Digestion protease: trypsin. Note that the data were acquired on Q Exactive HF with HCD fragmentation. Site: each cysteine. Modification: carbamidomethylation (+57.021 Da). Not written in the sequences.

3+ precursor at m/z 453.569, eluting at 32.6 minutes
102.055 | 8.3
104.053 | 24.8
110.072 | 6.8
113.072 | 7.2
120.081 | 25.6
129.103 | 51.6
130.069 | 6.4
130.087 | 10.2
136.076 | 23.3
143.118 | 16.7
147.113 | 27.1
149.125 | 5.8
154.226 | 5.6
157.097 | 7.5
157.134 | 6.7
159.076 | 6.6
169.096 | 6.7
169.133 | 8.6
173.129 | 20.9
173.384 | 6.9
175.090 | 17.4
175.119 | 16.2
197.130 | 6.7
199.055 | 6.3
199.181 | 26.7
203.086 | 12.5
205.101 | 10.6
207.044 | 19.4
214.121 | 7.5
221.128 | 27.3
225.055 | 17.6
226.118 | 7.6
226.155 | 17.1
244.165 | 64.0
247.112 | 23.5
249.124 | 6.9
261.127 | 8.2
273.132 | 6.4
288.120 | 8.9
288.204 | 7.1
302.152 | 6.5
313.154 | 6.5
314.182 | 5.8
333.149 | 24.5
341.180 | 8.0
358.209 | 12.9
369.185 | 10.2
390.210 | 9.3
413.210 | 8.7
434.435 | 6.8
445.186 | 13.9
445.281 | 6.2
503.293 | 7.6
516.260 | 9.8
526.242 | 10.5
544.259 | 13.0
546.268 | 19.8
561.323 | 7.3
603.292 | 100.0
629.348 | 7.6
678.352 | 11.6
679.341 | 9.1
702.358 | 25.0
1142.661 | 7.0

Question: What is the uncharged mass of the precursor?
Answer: Take the m/z, subtract 1.00728, multiply what remains by 3, and you get 1357.685 Da.

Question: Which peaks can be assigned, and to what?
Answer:
147.11	y1+
244.17	y2+
358.21	y3+
546.27	y5+
603.29	y6+
702.36	y7+
203.09	b2+
302.15	b3+
544.26	b7+
129.10	y1-H2O+
130.09	y1-NH3+
226.16	y2-H2O+
341.18	y3-NH3+
526.24	b7-H2O+
175.09	a2+
516.26	a7+
214.12	internal VGG
104.05	immonium M

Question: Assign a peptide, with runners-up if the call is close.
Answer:
* MAVGGAGIVGGMNPK | 99%

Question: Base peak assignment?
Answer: Peak m/z 603.292 -> y6+: the last 6 residues (GGMNPK), charge 1+.